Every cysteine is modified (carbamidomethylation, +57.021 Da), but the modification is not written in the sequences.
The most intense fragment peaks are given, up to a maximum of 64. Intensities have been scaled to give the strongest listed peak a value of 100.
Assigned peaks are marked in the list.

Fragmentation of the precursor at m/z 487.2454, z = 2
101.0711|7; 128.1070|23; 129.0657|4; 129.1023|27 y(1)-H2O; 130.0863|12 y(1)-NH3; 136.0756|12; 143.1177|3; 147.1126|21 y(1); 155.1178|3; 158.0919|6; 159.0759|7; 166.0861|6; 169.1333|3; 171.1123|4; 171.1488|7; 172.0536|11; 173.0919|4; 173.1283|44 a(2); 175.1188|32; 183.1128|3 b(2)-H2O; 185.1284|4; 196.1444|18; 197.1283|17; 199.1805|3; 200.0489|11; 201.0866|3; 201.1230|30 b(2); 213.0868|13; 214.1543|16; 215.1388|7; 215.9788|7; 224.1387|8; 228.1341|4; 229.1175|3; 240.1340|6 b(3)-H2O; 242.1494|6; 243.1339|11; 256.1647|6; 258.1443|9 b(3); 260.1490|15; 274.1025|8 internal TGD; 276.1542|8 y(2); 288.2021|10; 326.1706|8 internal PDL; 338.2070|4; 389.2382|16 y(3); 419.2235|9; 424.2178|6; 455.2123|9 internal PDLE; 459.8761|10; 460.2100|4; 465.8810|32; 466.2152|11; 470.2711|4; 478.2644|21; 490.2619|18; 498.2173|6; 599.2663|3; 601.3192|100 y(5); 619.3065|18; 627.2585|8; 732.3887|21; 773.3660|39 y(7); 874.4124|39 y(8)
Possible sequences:
1. VTGDPDLEK	99%
Theoretical neutral mass: 972.4764 Da
Share of listed intensity explained: 45%
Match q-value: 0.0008

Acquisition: Digestion protease: trypsin. For these measurements the instrument was Q Exactive HF.